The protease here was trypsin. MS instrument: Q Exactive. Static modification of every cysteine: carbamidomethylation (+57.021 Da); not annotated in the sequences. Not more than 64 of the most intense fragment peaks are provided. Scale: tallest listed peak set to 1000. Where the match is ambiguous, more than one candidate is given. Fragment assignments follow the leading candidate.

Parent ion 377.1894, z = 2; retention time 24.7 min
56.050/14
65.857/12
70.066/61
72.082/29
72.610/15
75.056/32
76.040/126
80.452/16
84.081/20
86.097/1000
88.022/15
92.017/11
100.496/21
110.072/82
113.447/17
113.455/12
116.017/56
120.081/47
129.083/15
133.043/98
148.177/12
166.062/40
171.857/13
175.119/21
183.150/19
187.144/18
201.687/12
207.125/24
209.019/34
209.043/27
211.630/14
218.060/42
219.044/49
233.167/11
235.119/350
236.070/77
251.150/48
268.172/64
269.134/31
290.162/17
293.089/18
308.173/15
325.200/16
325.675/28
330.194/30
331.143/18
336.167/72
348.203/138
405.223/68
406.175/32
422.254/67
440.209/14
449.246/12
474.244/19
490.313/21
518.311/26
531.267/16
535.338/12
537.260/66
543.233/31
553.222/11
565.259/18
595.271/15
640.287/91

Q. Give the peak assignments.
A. [(76.040, "y(1)"), (236.070, "y(2)"), (293.089, "y(3)"), (406.175, "y(4)"), (543.233, "y(5)"), (640.287, "y(6)"), (348.203, "b(3)"), (518.311, "b(5)"), (218.060, "y(2)-H2O"), (330.194, "b(3)-H2O"), (183.150, "a(2)"), (490.313, "a(5)"), (207.125, "internal PH-CO"), (235.119, "internal PH"), (251.150, "internal HL"), (308.173, "internal HLG"), (331.143, "internal LGC"), (405.223, "internal PHLG"), (70.066, "immonium P"), (86.097, "immonium L/I"), (110.072, "immonium H"), (133.043, "immonium C(cam)")]

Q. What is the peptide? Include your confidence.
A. LPHLGCG 99%

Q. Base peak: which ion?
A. Ion: immonium L/I. m/z: 86.097. Corresponds to the immonium ion of leucine or isoleucine.